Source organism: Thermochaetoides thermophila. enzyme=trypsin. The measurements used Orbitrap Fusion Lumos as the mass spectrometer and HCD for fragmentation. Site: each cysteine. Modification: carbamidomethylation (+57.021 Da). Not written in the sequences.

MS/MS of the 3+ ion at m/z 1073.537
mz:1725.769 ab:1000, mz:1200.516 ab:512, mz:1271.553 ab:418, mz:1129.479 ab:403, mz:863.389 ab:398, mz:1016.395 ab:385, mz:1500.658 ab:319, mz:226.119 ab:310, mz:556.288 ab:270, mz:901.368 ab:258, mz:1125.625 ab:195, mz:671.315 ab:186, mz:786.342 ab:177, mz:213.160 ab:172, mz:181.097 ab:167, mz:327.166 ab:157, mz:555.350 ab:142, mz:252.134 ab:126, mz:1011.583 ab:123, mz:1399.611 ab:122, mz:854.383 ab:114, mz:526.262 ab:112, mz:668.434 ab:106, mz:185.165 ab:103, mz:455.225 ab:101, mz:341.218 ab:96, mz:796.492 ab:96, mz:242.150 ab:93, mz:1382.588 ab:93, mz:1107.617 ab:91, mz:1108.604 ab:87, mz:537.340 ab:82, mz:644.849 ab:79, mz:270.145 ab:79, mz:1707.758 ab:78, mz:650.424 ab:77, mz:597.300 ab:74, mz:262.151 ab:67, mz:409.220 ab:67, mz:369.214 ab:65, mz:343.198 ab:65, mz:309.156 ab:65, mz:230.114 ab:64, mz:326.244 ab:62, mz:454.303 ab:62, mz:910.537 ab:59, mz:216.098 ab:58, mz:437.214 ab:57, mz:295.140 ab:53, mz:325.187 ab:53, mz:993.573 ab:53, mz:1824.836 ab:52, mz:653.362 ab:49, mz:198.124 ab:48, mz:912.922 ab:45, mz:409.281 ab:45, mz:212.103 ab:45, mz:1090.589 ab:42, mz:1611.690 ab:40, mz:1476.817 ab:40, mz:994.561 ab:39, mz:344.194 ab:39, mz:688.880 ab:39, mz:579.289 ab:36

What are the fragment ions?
{"1725.769": "y15", "1200.516": "y10", "1271.553": "y11", "1129.479": "y9", "863.389": "y15 2+", "1016.395": "y8", "1500.658": "y13", "226.119": "int(PQ)", "556.288": "y4", "901.368": "y7", "1125.625": "b10", "671.315": "y5", "786.342": "y6", "213.160": "b2", "327.166": "int(PQT)", "555.350": "b5", "252.134": "int(PTA-H2O)", "1011.583": "b9", "1399.611": "y12", "854.383": "y15-H2O 2+", "526.262": "int(PQTQA)", "668.434": "b6", "185.165": "a2", "455.225": "int(PQTQ)", "341.218": "int(VIQ)", "796.492": "b7", "242.150": "int(IQ)", "1382.588": "y12-NH3", "1107.617": "b10-H2O", "1108.604": "b10-NH3", "537.340": "b5-H2O", "270.145": "int(PTA)", "1707.758": "y15-H2O", "650.424": "b6-H2O", "597.300": "int(PQTQAA)", "262.151": "y2", "409.220": "y3", "369.214": "int(PTAV)", "343.198": "int(IQT)", "309.156": "int(PQT-H2O)", "230.114": "int(QT)", "326.244": "b3", "454.303": "b4", "910.537": "b8", "216.098": "int(NT)", "325.187": "int(VPQ)", "993.573": "b9-H2O", "1824.836": "y16", "198.124": "int(PQ-CO)", "912.922": "y16 2+", "212.103": "int(NP)", "1611.690": "y14-NH3", "1476.817": "b14-NH3", "994.561": "b9-NH3"}

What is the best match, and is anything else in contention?
IVIQTLQNTNPTAVPQTQAALDDDDFFSR (firm)

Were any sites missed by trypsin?
No missed cleavages.

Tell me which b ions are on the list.
b2, b3, b4, b5, b6, b7, b8, b9 and b10.

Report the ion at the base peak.
The ion y15 gives the peak at m/z 1725.769; it corresponds to the last 15 residues (PQTQAALDDDDFFSR), charge 1+.

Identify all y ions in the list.
y2, y3, y4, y5, y6, y7, y8, y9, y10, y11, y12, y13, y15 and y16.